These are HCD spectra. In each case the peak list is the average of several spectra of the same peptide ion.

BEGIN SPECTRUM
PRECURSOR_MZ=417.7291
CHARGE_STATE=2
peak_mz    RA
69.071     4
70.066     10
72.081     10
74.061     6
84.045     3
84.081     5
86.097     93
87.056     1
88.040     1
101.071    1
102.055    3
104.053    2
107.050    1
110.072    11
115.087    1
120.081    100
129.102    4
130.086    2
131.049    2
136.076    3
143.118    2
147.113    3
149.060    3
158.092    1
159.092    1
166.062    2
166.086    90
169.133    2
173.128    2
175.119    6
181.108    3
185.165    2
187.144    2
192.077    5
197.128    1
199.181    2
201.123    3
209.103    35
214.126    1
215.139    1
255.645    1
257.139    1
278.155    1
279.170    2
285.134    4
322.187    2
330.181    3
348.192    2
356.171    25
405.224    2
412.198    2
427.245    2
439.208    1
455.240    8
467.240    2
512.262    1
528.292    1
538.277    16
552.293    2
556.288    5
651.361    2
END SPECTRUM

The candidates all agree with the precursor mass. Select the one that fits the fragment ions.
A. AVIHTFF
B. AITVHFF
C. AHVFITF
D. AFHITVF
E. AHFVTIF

AHFVTIF, choice E. b and y ions matched: 1 for A, 1 for B, 3 for C, 2 for D and 6 for E.

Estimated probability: 98%
Labelled peaks: 166.086: y_1 +F, 279.170: y_2 +I, 209.103: b_2 +AH, 356.171: b_3 +F, 455.240: b_4 +V, 556.288: b_5 +T, 538.277: b_5-H2O, 651.361: b_6-H2O, 181.108: a_2, 427.245: a_4, 528.292: a_5, 173.128: int(VT-CO), 187.144: int(TI-CO), 197.128: int(TI-H2O), 201.123: int(VT), 215.139: int(TI), 257.139: int(HF-CO), 285.134: int(HF), 330.181: int(FVT-H2O), 348.192: int(FVT), 72.081: imm. V, 74.061: imm. T, 86.097: imm. L/I, 110.072: imm. H, 120.081: imm. F